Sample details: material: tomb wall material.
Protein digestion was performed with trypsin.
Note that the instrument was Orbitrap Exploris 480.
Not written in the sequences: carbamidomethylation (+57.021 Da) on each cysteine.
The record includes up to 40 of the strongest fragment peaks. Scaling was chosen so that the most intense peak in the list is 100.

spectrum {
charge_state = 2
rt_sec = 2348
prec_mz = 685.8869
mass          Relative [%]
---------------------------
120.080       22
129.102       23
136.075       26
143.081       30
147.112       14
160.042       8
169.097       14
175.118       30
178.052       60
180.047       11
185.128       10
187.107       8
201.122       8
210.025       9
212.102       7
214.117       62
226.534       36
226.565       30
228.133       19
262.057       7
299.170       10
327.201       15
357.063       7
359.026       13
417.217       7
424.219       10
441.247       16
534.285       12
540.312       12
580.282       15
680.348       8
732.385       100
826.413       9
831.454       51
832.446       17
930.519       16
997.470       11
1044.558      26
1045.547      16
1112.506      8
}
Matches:
#1 AAAINVVPTSTGAAK (confidence 99%)
Modified residues: none; Calculated mass: 1369.7565 Da; Mass error: +2.0 ppm; Bonds covered: 8 of 14; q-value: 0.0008
Fragment annotation: {"129.102": "y1-H2O", "143.081": "b2", "147.112": "y1", "185.128": "internal AI", "201.122": "y2-NH3", "214.117": "b3", "228.133": "internal IN", "299.170": "internal AIN", "327.201": "b4", "424.219": "b5-NH3", "441.247": "b5", "534.285": "y6", "540.312": "b6", "732.385": "y8", "831.454": "y9", "930.519": "y10", "1044.558": "y11"}